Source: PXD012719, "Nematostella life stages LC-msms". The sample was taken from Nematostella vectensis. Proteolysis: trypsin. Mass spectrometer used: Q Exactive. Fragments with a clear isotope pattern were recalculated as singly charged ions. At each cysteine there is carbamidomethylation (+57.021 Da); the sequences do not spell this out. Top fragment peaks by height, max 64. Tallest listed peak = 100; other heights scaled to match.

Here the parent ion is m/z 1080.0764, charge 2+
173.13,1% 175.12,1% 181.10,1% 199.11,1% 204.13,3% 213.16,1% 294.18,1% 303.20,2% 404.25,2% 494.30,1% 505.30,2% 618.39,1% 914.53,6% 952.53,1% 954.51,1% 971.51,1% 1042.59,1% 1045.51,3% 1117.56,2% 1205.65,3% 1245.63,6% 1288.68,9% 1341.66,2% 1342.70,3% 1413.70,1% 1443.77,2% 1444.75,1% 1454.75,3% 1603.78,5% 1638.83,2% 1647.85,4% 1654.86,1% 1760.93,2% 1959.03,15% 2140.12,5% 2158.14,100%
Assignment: SLPTLGFTHYQPAQLTTVGK
How sure: near certain, 99%
Alternatives: n/a
Formula: C99H155N25O29
Monoisotopic mass: 2158.1423 Da
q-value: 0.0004
Order taken from the database: S1-L2, P3-T4, G6-F7, T8-H9, P12-A13, G19-K20
Peak annotations:
ion	m/z
a2	173.13
y2	204.13
y3	303.20
y4	404.25
b5-18	494.30
y5	505.30
y6	618.39
y9	914.53
b9	954.51
y18-17^2	971.51
y10	1042.59
b10	1117.56
y11	1205.65
b11	1245.63
b13	1413.70
y13	1443.77
y15	1647.85
b15	1654.86
y16	1760.93
y18	1959.03